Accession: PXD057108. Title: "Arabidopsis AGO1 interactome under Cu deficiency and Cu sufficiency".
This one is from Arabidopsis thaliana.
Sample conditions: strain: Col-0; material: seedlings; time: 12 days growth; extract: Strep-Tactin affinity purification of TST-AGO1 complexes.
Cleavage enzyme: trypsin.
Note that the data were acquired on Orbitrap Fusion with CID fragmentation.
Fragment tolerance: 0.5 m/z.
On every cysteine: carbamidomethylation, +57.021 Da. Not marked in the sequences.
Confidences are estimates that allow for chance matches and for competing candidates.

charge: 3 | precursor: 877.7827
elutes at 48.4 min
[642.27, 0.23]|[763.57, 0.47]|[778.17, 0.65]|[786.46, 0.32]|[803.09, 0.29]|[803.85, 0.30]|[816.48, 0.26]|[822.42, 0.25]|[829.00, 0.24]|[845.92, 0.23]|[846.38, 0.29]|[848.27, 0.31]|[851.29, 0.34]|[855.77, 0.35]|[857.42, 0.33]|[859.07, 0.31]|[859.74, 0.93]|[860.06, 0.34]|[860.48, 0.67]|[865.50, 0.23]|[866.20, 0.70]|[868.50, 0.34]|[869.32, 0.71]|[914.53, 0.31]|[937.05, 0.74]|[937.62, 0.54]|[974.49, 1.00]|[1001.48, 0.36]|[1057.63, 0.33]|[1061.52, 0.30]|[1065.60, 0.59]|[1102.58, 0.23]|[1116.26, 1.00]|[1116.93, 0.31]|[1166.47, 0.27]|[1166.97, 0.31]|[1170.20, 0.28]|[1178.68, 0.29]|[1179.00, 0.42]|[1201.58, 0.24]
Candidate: EGLTTQEGEDRIQIFGPNKLEEK
Posterior probability: 0.99
Modified residues: none | Theoretical neutral mass: 2630.3188 Da | Intensity explained: 31% | Cleavages seen: 10 of 22 | Neutral mass: 2630.326 Da | Residues whose order the peaks leave open: E1-L3, E7-G8, E9-I14, P17-K19, L20-E21, E22-K23
Ions assigned: 816.48 b8 | 857.42 y7 | 859.74 b15^2 | 914.53 y8 | 1001.48 y17^2 | 1057.63 b19^2 | 1061.52 y9 | 1065.60 y18^2 | 1116.26 y19^2 | 1166.97 y20^2 | 1179.00 b21^2